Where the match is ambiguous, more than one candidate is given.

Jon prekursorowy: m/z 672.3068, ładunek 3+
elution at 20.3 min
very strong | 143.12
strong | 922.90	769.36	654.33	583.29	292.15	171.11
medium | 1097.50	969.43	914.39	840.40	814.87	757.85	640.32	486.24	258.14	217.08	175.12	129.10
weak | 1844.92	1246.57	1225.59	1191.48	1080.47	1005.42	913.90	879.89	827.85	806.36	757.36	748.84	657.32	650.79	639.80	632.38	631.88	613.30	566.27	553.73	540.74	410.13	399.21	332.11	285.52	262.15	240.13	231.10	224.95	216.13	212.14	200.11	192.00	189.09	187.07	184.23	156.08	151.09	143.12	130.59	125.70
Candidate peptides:
#1 GLSEDNSSKQEADAPSHSR: very high, 99%
Modifications: none
Formula: C79H127N27O35
Calculated monoisotopic mass: 2013.8988 Da
Matched intensity: 80%
Backbone bonds with an ion: 15 of 18
Source protein: C2H2-type domain-containing protein (AXG93_2294s1380, A0A176WEI8)
Neutral mass: 2013.899 Da
Assigned peaks:
175.12: y1
262.15: y2
399.21: y3
200.11: y3++
486.24: y4
583.29: y5
292.15: y5++
654.33: y6
769.36: y7
840.40: y8
969.43: y9
1097.50: y10
1225.59: y11
613.30: y11++
757.36: y14++
814.87: y15++
922.90: y17++
171.11: b2
258.14: b3
566.27: y5-NH3
1080.47: y10-NH3
540.74: y10-NH3++
748.84: y14-NH3++
806.36: y15-NH3++
913.90: y17-H2O++
914.39: y17-NH3++
240.13: b3-H2O
143.12: a2
187.07: internal AD
189.09: internal SE-CO
216.13: internal SK
217.08: internal SE
332.11: internal SED
757.85: y14++ M+1

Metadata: The sample originates from Marchantia polymorpha. Protease used: trypsin. The instrument in this experiment was Orbitrap Exploris 480; ions were fragmented by HCD.